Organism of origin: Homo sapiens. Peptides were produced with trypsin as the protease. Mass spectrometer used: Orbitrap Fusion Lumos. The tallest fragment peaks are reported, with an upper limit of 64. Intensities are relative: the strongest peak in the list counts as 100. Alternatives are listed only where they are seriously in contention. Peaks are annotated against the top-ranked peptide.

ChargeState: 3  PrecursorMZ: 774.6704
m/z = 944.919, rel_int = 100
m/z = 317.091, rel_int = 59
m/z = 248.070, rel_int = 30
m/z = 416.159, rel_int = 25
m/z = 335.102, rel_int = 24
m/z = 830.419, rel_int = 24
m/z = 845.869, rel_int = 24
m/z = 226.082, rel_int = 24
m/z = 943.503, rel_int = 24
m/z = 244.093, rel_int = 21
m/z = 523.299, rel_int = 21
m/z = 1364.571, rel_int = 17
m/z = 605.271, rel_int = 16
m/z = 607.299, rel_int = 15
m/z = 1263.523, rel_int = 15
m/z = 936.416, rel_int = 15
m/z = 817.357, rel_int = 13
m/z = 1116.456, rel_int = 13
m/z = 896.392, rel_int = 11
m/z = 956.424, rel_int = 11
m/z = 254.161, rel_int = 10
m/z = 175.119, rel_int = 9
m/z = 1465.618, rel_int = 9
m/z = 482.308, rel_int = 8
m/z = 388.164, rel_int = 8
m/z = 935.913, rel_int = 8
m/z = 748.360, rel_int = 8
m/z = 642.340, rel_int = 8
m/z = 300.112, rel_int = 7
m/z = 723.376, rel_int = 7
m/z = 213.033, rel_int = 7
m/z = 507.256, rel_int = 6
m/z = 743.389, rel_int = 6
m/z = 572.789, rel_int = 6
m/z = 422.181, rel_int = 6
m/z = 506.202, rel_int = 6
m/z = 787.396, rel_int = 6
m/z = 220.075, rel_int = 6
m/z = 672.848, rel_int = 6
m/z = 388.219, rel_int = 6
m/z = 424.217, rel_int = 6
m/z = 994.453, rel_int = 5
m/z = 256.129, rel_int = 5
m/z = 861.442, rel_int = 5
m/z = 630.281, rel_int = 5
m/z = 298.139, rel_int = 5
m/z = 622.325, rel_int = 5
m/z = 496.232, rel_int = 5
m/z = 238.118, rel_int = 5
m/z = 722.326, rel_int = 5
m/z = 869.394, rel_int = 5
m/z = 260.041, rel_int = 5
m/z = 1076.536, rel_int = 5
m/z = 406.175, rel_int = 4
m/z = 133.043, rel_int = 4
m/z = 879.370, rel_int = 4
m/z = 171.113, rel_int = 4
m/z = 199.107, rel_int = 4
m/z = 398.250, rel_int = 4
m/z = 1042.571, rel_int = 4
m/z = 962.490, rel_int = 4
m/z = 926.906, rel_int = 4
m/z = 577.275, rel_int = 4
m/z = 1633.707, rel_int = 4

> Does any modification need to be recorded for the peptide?
Yes. On the peptide: carbamidomethylation on C2, carbamidomethylation on C13, carbamidomethylation on K17 and carbamidomethylation on C19.

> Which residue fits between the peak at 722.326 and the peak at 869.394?
The distance between the peaks is 147.068, which fits the residue mass of phenylalanine (F), 147.068.

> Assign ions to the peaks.
175.119 -> y_1 +R; 422.181 -> y_3 +SC[Carbamidomethyl]; 607.299 -> y_4 +K[Carbamidomethyl]; 722.326 -> y_5 +D; 869.394 -> y_6 +F; 956.424 -> y_7 +S; 1116.456 -> y_8 +C[Carbamidomethyl]; 1263.523 -> y_9 +F; 1364.571 -> y_10 +T; 1465.618 -> y_11 +T; 1633.707 -> y_13 +PA; 817.357 -> y_13++; 845.869 -> y_14++ +G; 896.392 -> y_15++ +T; 944.919 -> y_16++ +P; 994.453 -> y_17++ +V; 248.070 -> b_2 +SC[Carbamidomethyl]; 335.102 -> b_3 +S; 935.913 -> y_16-H2O++; 317.091 -> b_3-H2O; 416.159 -> b_4-H2O; 220.075 -> a_2; 171.113 -> internal PT-CO; 199.107 -> internal PT; 238.118 -> internal PTG-H2O; 256.129 -> internal PTG; 424.217 -> internal PTGPA; 133.043 -> imm(C(cam)); 936.416 -> y_16-H2O++ 13C

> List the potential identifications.
SC[Carbamidomethyl]SVPTGPATTFC[Carbamidomethyl]SFDK[Carbamidomethyl]SC[Carbamidomethyl]R 90%

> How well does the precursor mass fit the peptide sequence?
m/z calculated: 774.6698. Resulting error: +0.8 ppm.